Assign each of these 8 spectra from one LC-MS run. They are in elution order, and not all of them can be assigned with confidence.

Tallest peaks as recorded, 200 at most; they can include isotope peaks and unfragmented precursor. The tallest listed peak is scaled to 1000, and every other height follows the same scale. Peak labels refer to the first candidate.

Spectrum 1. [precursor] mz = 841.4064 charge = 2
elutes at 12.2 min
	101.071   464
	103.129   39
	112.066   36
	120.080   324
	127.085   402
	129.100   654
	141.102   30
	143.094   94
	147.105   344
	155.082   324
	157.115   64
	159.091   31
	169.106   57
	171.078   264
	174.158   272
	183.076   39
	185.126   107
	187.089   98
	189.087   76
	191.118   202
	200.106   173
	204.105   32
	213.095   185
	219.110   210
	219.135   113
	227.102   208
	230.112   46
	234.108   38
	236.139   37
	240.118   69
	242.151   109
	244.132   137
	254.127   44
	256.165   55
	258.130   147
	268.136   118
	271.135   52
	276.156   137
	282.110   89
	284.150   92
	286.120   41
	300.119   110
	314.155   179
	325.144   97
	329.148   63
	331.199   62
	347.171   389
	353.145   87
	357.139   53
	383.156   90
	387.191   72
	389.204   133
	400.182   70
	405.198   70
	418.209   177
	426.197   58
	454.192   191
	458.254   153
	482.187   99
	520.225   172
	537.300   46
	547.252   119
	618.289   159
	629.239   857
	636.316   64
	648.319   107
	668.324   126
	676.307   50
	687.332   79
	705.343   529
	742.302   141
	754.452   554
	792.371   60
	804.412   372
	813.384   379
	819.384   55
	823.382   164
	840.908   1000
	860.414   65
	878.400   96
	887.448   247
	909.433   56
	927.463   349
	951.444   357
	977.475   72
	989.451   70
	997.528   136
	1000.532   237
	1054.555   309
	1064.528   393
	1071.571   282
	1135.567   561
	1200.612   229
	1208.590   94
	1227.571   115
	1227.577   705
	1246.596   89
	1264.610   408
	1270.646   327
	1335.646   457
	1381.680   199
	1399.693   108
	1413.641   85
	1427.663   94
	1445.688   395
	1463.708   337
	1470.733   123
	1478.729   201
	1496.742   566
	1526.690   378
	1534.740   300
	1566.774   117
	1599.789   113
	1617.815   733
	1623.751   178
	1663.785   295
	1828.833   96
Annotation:
276.16,y2 +EK
405.20,y3 +E
520.23,y4 +D
648.32,y5 +K
705.34,y6 +G
804.41,y7 +V
951.44,y8 +M(ox)
1064.53,y9 +L
1135.57,y10 +A
1264.61,y11 +E
1335.65,y12 +A
668.32,y12 2+
1463.71,y13 +Q
1534.74,y14 +A
219.11,b2 +FA
347.17,b3 +Q
418.21,b4 +A
547.25,b5 +E
618.29,b6 +A
878.40,b8 +LM(ox)
977.48,b9 +V
387.19,y3-H2O
687.33,y6-H2O
887.45,y8-CH4SO
1000.53,y9-CH4SO
1071.57,y10-CH4SO
1200.61,y11-CH4SO
1246.60,y11-H2O
1445.69,y13-H2O
191.12,a2
329.15,QAE internal
400.18,AQAE internal
101.07,imm Q
120.08,imm F
Possible peptides: {"FAQAEALM(ox)VGKDEEK": "99%"}
Intensity explained: 36% | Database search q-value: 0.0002

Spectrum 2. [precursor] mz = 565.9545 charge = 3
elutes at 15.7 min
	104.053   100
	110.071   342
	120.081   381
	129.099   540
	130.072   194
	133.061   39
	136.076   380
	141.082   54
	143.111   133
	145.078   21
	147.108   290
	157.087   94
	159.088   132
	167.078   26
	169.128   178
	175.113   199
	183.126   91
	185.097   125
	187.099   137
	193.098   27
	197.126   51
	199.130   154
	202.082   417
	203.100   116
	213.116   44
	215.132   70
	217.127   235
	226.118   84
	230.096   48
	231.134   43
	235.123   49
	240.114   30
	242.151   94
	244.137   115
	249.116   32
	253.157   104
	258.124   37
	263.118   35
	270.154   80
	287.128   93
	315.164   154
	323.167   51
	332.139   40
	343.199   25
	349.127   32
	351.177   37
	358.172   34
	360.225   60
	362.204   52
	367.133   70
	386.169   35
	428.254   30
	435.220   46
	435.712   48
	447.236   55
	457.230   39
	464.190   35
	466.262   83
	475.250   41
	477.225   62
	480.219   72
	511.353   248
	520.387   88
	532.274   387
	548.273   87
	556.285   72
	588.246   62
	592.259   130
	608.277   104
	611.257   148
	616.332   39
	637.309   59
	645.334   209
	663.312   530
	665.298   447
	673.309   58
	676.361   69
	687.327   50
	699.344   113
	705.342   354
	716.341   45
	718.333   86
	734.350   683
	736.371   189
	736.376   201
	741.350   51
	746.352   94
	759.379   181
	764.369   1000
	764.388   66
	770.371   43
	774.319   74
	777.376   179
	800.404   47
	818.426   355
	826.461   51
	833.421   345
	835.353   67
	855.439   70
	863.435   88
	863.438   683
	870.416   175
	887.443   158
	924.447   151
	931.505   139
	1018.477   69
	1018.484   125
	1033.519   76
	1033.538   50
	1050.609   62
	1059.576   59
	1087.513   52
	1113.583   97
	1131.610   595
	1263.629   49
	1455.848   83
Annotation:
360.23,y3 +NVK
475.25,y4 +D
532.27,y5 +G
663.31,y6 +M
734.35,y7 +A
833.42,y8 +V
770.37,y16 2+
351.18,b4
480.22,b5 +E
608.28,b7 +GA
665.30,b8 +G
764.37,b9 +V
863.44,b10 +V
1033.54,b12 +VA
343.20,y3-NH3
258.12,y5-NH3 2+
716.34,y7-H2O
746.35,b9-H2O
637.31,a8
736.37,a9
386.17,GDNV internal
104.05,imm M
110.07,imm H
Possible peptides: {"VGGHEGAGVVVAMGDNVK": "99%"}
Intensity explained: 33% | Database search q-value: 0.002

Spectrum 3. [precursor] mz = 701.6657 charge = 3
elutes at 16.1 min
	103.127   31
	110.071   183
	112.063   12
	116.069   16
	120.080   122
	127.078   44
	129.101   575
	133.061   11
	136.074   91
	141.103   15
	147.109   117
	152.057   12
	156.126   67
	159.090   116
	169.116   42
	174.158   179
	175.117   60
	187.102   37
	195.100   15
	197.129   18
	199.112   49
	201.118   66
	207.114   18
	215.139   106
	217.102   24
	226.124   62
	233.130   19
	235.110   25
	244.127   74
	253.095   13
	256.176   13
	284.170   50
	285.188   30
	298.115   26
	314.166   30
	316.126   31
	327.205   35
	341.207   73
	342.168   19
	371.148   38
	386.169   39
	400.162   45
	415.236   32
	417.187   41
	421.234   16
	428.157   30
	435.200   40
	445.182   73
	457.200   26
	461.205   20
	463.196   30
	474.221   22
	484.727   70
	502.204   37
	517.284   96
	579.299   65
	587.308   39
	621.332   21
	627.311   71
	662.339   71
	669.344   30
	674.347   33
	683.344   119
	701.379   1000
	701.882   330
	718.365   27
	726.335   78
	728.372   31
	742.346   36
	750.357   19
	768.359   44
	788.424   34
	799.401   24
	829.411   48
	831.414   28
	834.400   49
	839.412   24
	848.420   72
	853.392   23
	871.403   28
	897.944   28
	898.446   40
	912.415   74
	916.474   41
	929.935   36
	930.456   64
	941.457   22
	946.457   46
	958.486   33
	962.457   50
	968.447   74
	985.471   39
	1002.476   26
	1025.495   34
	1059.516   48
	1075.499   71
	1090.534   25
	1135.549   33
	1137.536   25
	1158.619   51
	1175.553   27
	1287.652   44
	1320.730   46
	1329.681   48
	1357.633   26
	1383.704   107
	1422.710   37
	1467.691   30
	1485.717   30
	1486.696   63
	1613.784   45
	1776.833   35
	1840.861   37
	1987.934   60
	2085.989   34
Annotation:
284.17,y2 +HK
421.23,y3 +H
579.30,y5 +GT
726.34,y6 +M(ox)
912.42,y7 +W
1025.50,y8 +L
1485.72,y12
1613.78,y13 +K
946.46,b8
1075.50,b9 +E
129.10,y1-H2O
662.34,y6-CH4SO
848.42,y7-CH4SO
1467.69,y12-H2O
1840.86,y15-NH3
1357.63,b11-NH3
968.45,b16-H2O 2+
215.14,a2
461.21,PYAE internal
110.07,imm H
136.07,imm Y
159.09,imm W
Possible peptides: {"IEEDKPYAELWM(ox)GTHHK at M+3": "90%"}
Intensity explained: 27% | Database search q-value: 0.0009

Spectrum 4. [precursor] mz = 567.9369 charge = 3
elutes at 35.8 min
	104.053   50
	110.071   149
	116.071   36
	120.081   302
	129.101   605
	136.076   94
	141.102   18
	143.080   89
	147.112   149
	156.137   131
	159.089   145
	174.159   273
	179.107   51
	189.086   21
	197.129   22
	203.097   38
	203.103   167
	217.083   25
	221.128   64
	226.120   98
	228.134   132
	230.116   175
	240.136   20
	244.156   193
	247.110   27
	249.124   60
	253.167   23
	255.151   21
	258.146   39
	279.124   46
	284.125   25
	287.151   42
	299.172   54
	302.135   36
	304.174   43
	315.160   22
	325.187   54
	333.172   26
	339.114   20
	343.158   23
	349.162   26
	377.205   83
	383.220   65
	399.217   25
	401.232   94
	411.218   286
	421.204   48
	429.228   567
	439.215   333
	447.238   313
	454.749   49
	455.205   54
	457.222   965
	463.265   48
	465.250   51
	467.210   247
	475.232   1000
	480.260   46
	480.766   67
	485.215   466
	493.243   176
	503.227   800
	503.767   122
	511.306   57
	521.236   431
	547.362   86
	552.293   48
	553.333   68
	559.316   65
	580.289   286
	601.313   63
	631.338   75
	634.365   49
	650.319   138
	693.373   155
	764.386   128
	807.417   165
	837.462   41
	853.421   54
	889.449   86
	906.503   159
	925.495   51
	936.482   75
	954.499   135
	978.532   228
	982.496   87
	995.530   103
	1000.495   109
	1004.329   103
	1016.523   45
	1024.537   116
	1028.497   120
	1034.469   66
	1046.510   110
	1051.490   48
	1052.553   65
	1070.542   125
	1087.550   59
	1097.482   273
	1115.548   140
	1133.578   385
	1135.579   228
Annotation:
147.11,y1 +K
377.21,y3 +TE
650.32,y6 +AMA
304.17,b2 +FR
580.29,b4 +FE
693.37,b5 +L
807.42,b6 +N
1051.49,b8 +ED
258.15,y2-H2O
287.15,b2-NH3
1034.47,b8-NH3
552.29,a4
104.05,imm M
120.08,imm F
Possible peptides: {"FRFELNEDAMATEK at M+1": "80%"}

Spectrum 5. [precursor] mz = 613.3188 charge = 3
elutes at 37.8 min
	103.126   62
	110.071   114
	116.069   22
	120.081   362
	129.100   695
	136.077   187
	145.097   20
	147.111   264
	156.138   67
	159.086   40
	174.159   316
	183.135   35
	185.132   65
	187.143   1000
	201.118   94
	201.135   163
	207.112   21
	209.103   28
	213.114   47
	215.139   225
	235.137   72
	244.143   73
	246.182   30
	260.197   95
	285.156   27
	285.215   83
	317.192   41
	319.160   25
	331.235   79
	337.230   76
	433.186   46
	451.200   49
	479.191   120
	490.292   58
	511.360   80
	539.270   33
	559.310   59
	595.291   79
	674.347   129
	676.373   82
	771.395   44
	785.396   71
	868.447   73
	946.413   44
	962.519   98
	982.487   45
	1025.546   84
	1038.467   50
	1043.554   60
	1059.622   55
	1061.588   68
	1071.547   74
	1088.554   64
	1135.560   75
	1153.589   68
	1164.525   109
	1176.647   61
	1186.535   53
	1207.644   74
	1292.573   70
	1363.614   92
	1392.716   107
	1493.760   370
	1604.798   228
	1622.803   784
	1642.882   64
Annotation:
147.11,y1 +K
260.20,y2 +L
331.24,y3 +A
1176.65,y10
1392.72,y12 +SE
1493.76,y13 +T
1622.80,y14 +E
868.45,y15 2+ +L
215.14,b2 +TL
1604.80,y14-H2O
187.14,a2
120.08,imm F
Possible peptides: {"TLETSEDRDLFAQALK at M+1": "99%"}
Intensity explained: 45% | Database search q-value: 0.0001

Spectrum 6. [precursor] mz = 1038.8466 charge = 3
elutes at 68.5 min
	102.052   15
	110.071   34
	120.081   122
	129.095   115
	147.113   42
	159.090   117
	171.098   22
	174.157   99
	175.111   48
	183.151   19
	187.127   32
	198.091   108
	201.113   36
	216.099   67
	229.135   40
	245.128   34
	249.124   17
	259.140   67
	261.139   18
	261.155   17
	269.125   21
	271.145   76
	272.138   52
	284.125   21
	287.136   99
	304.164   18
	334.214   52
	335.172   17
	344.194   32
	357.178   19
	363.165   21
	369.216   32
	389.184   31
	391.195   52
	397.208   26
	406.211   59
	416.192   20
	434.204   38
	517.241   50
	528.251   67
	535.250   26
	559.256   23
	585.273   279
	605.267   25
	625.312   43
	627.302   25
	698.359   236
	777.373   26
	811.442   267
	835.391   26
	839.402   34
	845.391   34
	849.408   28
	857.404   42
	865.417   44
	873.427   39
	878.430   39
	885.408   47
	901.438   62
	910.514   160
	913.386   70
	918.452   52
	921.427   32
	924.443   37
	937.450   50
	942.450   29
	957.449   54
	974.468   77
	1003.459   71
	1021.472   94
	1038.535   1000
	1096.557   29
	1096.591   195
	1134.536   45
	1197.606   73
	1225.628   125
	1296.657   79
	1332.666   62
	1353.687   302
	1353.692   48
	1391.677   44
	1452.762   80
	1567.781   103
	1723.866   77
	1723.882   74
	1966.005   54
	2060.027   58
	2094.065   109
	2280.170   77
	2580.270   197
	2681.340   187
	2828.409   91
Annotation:
304.16,y2 +ER
391.20,y3 +S
528.25,y4 +H
585.27,y5 +G
698.36,y6 +L
811.44,y7 +I
910.51,y8 +V
1096.59,y9 +W
1225.63,y10 +E
1296.66,y11 +A
1353.69,y12 +G
1452.76,y13 +V
1567.78,y14 +D
1723.88,y15 +K(fo)
2094.07,y18 +EQI
2280.17,y20 +SV
1197.61,y21 2+ +N
2580.27,y23 +GE
2681.34,y24 +T
2828.41,y25 +F
216.10,b3 +ASG
287.14,b4 +A
434.20,b5 +F
535.25,b6 +T
1021.47,b11
1332.67,y24-NH3 2+
198.09,b3-H2O
269.13,b4-H2O
416.19,b5-H2O
517.24,b6-H2O
1003.46,b11-H2O
259.14,a4
406.21,a5
249.12,FT internal
357.18,VEQ internal
363.17,SGAF internal
110.07,imm H
120.08,imm F
159.09,imm W
Possible peptides: {"ASGAFTGENSVEQIK(fo)DVGAEWVILGHSER": "90%"}
Intensity explained: 51% | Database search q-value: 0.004

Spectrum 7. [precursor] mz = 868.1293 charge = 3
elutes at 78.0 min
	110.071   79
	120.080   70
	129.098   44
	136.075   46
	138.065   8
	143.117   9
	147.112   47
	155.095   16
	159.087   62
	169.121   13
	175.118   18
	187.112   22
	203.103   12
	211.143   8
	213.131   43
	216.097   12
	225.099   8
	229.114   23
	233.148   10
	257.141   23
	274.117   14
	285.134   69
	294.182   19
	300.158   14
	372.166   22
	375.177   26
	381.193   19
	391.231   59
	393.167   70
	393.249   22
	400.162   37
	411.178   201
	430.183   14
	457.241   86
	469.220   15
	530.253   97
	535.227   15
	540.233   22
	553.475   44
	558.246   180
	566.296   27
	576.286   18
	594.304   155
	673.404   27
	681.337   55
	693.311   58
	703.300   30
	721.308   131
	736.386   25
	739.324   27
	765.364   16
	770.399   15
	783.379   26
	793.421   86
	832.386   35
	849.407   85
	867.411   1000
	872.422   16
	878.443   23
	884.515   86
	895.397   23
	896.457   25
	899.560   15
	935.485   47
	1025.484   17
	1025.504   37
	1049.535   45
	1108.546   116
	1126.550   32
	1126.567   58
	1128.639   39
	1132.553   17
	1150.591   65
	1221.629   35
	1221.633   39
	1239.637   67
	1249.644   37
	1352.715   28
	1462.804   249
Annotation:
147.11,y1 +K
294.18,y2 +F
566.30,y5 +NAS
736.39,y7 +GI
793.42,y8 +G
935.49,y10 +AA
1049.54,y11 +N
1150.59,y12 +T
1249.64,y13 +V
469.22,b4
783.38,b7 +LNS
896.46,b8 +I
1025.50,b9 +E
1126.55,b10 +T
1239.64,b11 +L
1352.72,b12 +I
1132.55,y12-H2O
765.36,b7-H2O
878.44,b8-H2O
1108.55,b10-H2O
1221.63,b11-H2O
110.07,imm H
120.08,imm F
Possible peptides: {"SLHMLNSIETLIVTNAAGGINASFK at M+1": "99%"}
Intensity explained: 22% | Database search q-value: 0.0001

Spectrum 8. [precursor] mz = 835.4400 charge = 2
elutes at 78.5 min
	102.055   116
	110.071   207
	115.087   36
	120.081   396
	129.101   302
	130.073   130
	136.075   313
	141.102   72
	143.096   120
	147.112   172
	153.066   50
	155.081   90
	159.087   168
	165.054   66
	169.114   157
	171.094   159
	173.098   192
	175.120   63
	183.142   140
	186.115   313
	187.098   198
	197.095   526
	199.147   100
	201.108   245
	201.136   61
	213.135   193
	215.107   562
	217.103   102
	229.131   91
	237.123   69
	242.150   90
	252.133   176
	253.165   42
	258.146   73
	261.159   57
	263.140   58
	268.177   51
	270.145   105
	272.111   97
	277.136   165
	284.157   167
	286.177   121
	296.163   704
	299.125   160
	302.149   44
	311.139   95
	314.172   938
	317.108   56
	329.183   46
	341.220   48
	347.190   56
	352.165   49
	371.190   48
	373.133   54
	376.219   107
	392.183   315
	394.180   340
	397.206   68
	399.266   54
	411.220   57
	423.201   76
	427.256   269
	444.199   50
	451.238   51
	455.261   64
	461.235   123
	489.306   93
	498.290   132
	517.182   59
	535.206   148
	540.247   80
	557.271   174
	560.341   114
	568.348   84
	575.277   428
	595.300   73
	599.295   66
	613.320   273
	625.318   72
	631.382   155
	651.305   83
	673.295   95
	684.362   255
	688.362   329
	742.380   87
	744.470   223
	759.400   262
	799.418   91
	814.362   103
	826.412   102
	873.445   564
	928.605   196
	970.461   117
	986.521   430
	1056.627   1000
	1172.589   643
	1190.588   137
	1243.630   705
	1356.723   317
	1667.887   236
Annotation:
147.11,y1 +K
347.19,y3 +AE
461.24,y4 +N
575.28,y5 +N
688.36,y6 +I
759.40,y7 +A
873.45,y8 +N
986.52,y9 +L
1172.59,y11 +DA
1243.63,y12 +A
1356.72,y13 +L
215.11,b2 +(+26)-TS
314.17,b3 +V
427.26,b4 +L
498.29,b5 +A
613.32,b6 +D
684.36,b7 +A
129.10,y1-H2O
258.15,y2-H2O
329.18,y3-H2O
557.27,y5-H2O
742.38,y7-NH3
197.10,b2-H2O
296.16,b3-H2O
595.30,b6-H2O
286.18,a3
371.19,LADA internal
102.06,imm E
Possible peptides: {"(+26)-TSVLADALNAINNAEK": "90%"}
Intensity explained: 47% | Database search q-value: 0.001

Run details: Digestion enzyme: trypsin.